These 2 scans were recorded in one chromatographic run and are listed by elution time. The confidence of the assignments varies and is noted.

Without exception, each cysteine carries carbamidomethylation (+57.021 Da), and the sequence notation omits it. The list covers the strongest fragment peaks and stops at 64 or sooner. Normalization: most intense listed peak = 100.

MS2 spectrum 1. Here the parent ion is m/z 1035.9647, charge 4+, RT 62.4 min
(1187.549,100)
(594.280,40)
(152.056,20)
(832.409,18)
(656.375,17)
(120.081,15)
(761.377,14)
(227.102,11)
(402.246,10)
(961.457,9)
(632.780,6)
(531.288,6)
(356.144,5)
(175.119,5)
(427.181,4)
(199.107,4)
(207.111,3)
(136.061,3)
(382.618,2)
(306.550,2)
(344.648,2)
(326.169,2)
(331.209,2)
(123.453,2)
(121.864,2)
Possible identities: none found

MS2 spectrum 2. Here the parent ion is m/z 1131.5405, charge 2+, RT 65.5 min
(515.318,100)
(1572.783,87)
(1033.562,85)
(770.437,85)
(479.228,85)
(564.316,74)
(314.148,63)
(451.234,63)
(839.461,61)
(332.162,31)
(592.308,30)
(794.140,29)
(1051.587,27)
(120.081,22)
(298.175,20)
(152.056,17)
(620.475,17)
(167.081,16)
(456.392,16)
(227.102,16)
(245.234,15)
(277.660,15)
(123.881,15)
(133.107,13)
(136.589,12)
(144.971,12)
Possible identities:
1. IPSFFPSPEEPPS(ph)PSAPSIAK - fair, 70%
2. IPSFFPS(ph)PEEPPSPSAPSIAK - speculative, 20%
The doubt is over which residue is modified.
Fragment matches, taking the likeliest candidate: 515.318 -> y5 | 1572.783 -> y16-H3PO4 | 1033.562 -> y11-H3PO4 | 770.437 -> y8 | 479.228 -> internal-PSFF | 564.316 -> a5 | 314.148 -> internal-PSF-H2O | 839.461 -> y9-H3PO4 | 332.162 -> internal-PSF | 592.308 -> b5 | 120.081 -> F immonium | 298.175 -> b3 | 227.102 -> internal-PE

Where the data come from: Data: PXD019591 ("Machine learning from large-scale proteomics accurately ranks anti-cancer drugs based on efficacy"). The biological material was derived from Homo sapiens. Proteolytic enzyme: trypsin. The data come from Q Exactive Plus.